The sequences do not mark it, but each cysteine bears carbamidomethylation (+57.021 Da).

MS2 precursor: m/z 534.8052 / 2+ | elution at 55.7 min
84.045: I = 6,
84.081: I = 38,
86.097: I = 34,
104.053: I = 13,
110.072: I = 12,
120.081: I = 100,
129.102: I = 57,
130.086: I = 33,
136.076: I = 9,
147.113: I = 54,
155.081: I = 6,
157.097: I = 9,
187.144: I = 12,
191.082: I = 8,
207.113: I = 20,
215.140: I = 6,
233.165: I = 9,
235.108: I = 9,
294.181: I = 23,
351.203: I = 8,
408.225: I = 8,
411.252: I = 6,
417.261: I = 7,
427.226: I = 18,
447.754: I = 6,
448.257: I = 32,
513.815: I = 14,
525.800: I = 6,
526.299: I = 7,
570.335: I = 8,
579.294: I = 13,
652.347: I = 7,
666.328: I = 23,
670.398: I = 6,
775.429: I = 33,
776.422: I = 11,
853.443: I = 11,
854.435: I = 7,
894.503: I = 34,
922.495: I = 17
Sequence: FLRLMGGFK
Est. probability: 0.99
Mods: none
Theoretical neutral mass: 1067.5950 Da
Explained intensity: 66%
Taxon: Homo sapiens
Neutral mass: 1067.596 Da
Residues whose order the peaks leave open: F1-R3, L4-M5
Interpreted peaks: y1 147.113, y2 294.181, y3 351.203, y4 408.225, y6 652.347, b3 417.261, b7 775.429, b8 922.495, y1-H2O 129.102, y1-NH3 130.086, a2 233.165, a8 894.503, parent-H2O++ 525.800, immonium K-NH3 84.081, immonium L/I 86.097, immonium M 104.053, immonium F 120.081, parent-H2O++ 13C 526.299

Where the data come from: The sample was obtained from Homo sapiens. Sample conditions: strain: U2OS; treatment: untreated; time: 0 h; extract: His10-SUMO-2 conjugate purification (denaturing). The peptides result from digestion with trypsin. The data were collected using HCD fragmentation.